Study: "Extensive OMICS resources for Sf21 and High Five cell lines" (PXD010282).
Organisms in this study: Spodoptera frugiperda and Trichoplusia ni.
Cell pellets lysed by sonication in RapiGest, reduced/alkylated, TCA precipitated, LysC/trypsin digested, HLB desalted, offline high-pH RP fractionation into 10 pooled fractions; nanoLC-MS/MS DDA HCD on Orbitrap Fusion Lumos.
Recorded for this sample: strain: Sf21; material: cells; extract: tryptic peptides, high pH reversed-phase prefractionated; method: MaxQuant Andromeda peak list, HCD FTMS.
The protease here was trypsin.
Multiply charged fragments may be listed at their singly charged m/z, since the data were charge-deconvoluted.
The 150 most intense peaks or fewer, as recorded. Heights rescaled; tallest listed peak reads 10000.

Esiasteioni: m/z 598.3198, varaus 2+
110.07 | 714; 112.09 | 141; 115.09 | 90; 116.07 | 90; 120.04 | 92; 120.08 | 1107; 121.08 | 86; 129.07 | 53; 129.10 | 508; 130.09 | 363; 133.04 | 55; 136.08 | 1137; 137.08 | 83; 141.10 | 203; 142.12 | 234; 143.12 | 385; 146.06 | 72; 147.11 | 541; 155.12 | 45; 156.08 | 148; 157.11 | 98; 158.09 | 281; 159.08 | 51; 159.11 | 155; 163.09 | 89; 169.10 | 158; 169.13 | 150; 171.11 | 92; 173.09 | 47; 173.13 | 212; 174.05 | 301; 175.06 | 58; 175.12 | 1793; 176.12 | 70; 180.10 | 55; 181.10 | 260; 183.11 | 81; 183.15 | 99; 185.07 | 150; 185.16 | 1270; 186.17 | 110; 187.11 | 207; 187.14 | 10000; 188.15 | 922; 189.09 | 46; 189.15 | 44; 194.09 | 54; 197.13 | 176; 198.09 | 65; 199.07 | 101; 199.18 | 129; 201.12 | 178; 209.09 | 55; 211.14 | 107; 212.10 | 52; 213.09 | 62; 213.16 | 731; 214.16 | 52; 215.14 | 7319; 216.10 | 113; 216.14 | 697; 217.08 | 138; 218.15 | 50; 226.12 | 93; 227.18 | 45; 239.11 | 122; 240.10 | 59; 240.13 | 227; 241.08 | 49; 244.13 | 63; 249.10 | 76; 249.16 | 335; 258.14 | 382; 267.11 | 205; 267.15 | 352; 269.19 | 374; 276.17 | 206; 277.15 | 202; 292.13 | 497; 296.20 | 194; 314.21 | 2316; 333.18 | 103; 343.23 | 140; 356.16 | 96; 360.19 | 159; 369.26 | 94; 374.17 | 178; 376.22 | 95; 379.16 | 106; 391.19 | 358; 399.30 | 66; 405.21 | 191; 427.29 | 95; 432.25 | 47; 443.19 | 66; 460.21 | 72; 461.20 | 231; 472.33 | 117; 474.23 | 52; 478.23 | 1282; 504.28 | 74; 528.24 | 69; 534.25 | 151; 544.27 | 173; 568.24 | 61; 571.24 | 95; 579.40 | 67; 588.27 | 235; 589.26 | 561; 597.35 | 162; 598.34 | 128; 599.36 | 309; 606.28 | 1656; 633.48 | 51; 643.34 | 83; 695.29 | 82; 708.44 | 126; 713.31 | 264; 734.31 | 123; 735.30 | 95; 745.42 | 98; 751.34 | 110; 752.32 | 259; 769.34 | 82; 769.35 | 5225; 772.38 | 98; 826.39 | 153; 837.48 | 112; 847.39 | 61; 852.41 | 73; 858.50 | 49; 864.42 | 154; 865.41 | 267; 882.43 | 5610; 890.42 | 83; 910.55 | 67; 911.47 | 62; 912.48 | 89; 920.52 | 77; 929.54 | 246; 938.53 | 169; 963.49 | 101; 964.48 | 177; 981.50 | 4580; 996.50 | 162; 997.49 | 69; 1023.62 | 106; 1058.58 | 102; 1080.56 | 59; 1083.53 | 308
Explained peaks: 112.09 = immonium R-NH3, 136.08 = immonium Y, 137.08 = immonium Y iso1, 157.11 = y1-H2O+, 158.09 = y1-NH3+, 175.12 = y1+, 176.12 = y1+ iso1, 185.16 = LV-CO internal, 186.17 = LV-CO internal iso1, 187.14 = a2+, 188.15 = a2+ iso1, 189.09 = SE-CO internal, 189.15 = a2+ iso2, 197.13 = b2-H2O+, 198.09 = QS-H2O internal, 199.07 = SE-H2O internal, 213.16 = LV internal, 214.16 = LV internal iso1, 215.14 = b2+, 216.10 = QS internal, 216.14 = b2+ iso1, 217.08 = SE internal, 249.16 = LY-CO internal, 277.15 = LY internal, 292.13 = YQ internal, 296.20 = b3-H2O+, 314.21 = b3+, 374.17 = y3-NH3+, 376.22 = VLY internal, 379.16 = YQS internal, 391.19 = y3+, 399.30 = a4+, 405.21 = LYQ internal, 427.29 = b4+, 460.21 = y4-H2O+, 461.20 = y4-NH3+, 478.23 = y4+, 504.28 = VLYQ internal, 588.27 = y5-H2O+, 589.26 = y5-NH3+, 606.28 = y5+, 751.34 = y6-H2O+, 752.32 = y6-NH3+, 769.35 = y6+, 864.42 = y7-H2O+, 865.41 = y7-NH3+, 882.43 = y7+, 963.49 = y8-H2O+, 964.48 = y8-NH3+, 981.50 = y8+
Putative peptide: TLVLYQSSER
Reliability: 99%
Runners-up: none
Precursor error: +0.5 ppm
Intensity explained: 77%
Backbone bonds with an ion: 7 of 9
Residues the ladder does not order: T1-L2, S8-E9